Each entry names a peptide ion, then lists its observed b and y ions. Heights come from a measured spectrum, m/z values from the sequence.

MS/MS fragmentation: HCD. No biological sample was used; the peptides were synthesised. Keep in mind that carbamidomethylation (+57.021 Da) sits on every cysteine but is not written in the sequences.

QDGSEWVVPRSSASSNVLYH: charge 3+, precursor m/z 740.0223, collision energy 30
(156.077,100) (y1)
(244.093,11) (b2)
(319.140,51) (y2)
(388.146,2) (b4)
(432.224,10) (y3)
(517.189,2) (b5)
(531.293,2) (y4)
(610.805,2) (y11++)
(645.336,1) (y5)
(659.331,32) (y12++)
(708.865,25) (y13++)
(732.367,2) (y6)
(758.399,19) (y14++)
(787.366,6) (b15++)
(802.337,1) (b7)
(819.400,1) (y7)
(844.387,2) (b16++)
(851.439,18) (y15++)
(890.437,1) (y8)
(893.921,1) (b17++)
(915.960,4) (y16++)
(959.476,2) (y17++)
(977.469,1) (y9)
(987.987,7) (y18++)
(1045.500,4) (y19++)
(1064.501,1) (y10)
(1317.655,3) (y12)
(1416.723,1) (y13)
(1515.791,1) (y14)

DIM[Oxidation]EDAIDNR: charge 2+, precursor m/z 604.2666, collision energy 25
(175.119,3) (y1)
(229.118,23) (b2)
(289.162,28) (y2)
(376.154,33) (b3)
(404.189,37) (y3)
(490.211,100) (y8++)
(505.196,5) (b4)
(517.273,23) (y4)
(546.753,8) (y9++)
(588.310,31) (y5)
(620.223,7) (b5)
(691.260,13) (b6)
(703.337,49) (y6)
(804.344,4) (b7)
(832.380,69) (y7)
(979.415,49) (y8)

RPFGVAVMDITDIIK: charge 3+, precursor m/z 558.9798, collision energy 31
(147.113,16) (y1)
(201.118,16) (b3++)
(260.197,9) (y2)
(314.682,9) (b6++)
(364.216,5) (b7++)
(373.281,5) (y3)
(458.251,10) (b4)
(488.308,4) (y4)
(557.319,21) (b5)
(589.356,32) (y5)
(628.357,100) (b6)
(702.440,26) (y6)
(727.425,65) (b7)
(817.467,71) (y7)
(858.465,4) (b8)
(948.507,45) (y8)
(973.492,12) (b9)
(1047.575,4) (y9)

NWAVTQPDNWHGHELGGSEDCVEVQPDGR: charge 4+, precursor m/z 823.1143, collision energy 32
(175.119,7) (y1)
(222.614,11) (y4++)
(232.140,68) (y2)
(301.130,76) (b2)
(336.177,1) (y6++)
(347.167,14) (y3)
(372.167,66) (b3)
(444.220,100) (y4)
(471.235,15) (b4)
(530.248,1) (y9++)
(572.279,50) (y5)
(572.283,50) (b5)
(671.347,52) (y6)
(700.341,4) (b6)
(744.323,2) (b20+++)
(772.345,2) (b13++)
(800.390,72) (y7)
(864.039,2) (y23+++)
(899.458,19) (y8)
(940.407,1) (y25+++)
(1058.467,2) (b19++)
(1059.489,7) (y9)
(1115.980,2) (b20++)
(1174.516,6) (y10)
(1189.514,4) (y21++)
(1195.996,3) (b21++)
(1295.554,12) (y23++)
(1504.633,2) (y14)

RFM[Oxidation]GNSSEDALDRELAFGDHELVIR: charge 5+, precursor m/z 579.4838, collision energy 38
(175.119,63) (y1)
(226.110,32) (b3++)
(254.620,4) (b4++)
(288.203,16) (y2)
(304.177,35) (b2)
(311.642,6) (b5++)
(355.158,16) (b6++)
(383.732,58) (y6++)
(387.271,22) (y3)
(441.246,12) (y7++)
(451.212,43) (b3)
(469.756,25) (y8++)
(500.355,79) (y4)
(508.234,26) (b4)
(518.951,16) (y13+++)
(543.291,20) (y9++)
(557.293,16) (y14+++)
(578.809,8) (y10++)
(594.988,23) (y15+++)
(618.667,44) (y16+++)
(622.277,41) (b5)
(629.398,100) (y5)
(657.009,46) (y17+++)
(700.024,19) (y18+++)
(709.309,23) (b6)
(766.457,38) (y6)
(777.923,8) (y13++)
(796.341,9) (b7)
(835.436,8) (y14++)
(881.484,7) (y7)
(891.979,8) (y15++)
(927.497,7) (y16++)
(938.505,31) (y8)
(985.010,8) (y17++)
(1085.574,17) (y9)
(1156.611,7) (y10)

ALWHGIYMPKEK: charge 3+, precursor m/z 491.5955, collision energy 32
(147.113,7) (y1)
(185.128,11) (b2)
(251.155,16) (y4++)
(276.155,19) (y2)
(316.675,2) (y5++)
(371.208,1) (b3)
(398.207,3) (y6++)
(404.250,10) (y3)
(421.221,1) (b7++)
(501.303,100) (y4)
(508.267,5) (b4)
(551.789,45) (y9++)
(565.288,14) (b5)
(632.344,16) (y5)
(644.829,16) (y10++)
(678.372,26) (b6)
(701.371,6) (y11++)
(795.407,16) (y6)
(841.436,23) (b7)
(908.491,3) (y7)
(965.512,27) (y8)
(972.476,3) (b8)
(1102.571,3) (y9)

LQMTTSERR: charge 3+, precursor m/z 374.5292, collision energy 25
(166.114,2) (y2++)
(175.119,8) (y1)
(242.150,10) (b2)
(274.151,1) (y4++)
(324.675,2) (y5++)
(331.220,5) (y2)
(373.190,1) (b3)
(375.199,17) (y6++)
(440.719,100) (y7++)
(460.263,1) (y3)
(504.748,54) (y8++)
(547.295,1) (y4)
(648.342,1) (y5)
(749.390,1) (y6)

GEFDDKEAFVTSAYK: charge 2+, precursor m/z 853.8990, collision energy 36
(147.113,68) (y1)
(187.071,55) (b2)
(310.176,100) (y2)
(334.140,15) (b3)
(381.213,30) (y3)
(449.167,9) (b4)
(468.245,36) (y4)
(520.222,7) (b9++)
(564.194,8) (b5)
(569.293,56) (y5)
(668.361,19) (y6)
(692.289,9) (b6)
(815.430,15) (y7)
(821.331,21) (b7)
(886.467,29) (y8)
(892.368,30) (b8)
(1015.509,26) (y9)
(1039.437,44) (b9)
(1138.505,9) (b10)
(1143.604,8) (y10)
(1373.658,7) (y12)

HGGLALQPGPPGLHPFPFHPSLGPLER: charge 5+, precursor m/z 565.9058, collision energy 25
(175.119,2) (y1)
(195.088,1) (b2)
(218.619,1) (b5++)
(252.109,1) (b3)
(275.161,18) (b6++)
(339.190,7) (b7++)
(365.193,5) (b4)
(387.716,1) (b8++)
(416.227,1) (b9++)
(434.748,13) (y8++)
(436.230,68) (b5)
(498.602,2) (y13+++)
(503.277,2) (y9++)
(514.298,1) (y4)
(541.791,1) (b12++)
(544.288,1) (y14+++)
(549.314,42) (b6)
(571.320,2) (y5)
(598.333,1) (b13++)
(600.990,1) (y16+++)
(625.338,3) (y11++)
(633.341,4) (y17+++)
(665.691,20) (y18+++)
(677.373,12) (b7)
(684.404,1) (y6)
(684.699,10) (y19+++)
(685.695,2) (b20+++)
(698.872,1) (y12++)
(717.050,100) (y20+++)
(747.399,5) (y13++)
(759.736,1) (y21+++)
(771.436,1) (y7)
(815.928,1) (y14++)
(831.447,1) (b9)
(868.489,8) (y8)
(872.470,1) (y15++)
(900.981,1) (y16++)
(949.507,2) (y17++)
(998.034,1) (y18++)
(1005.548,1) (y9)
(1026.544,1) (y19++)
(1249.669,1) (y11)

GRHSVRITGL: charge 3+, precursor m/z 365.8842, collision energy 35
(132.102,98) (y1)
(176.098,11) (b3++)
(189.123,22) (y2)
(214.130,39) (b2)
(219.614,6) (b4++)
(290.171,4) (y3)
(347.199,100) (b6++)
(351.189,21) (b3)
(403.255,10) (y4)
(403.741,10) (b7++)
(438.221,14) (b4)
(454.265,23) (b8++)
(482.775,32) (b9++)
(537.289,20) (b5)
(559.356,17) (y5)
(658.425,9) (y6)
(745.457,14) (y7)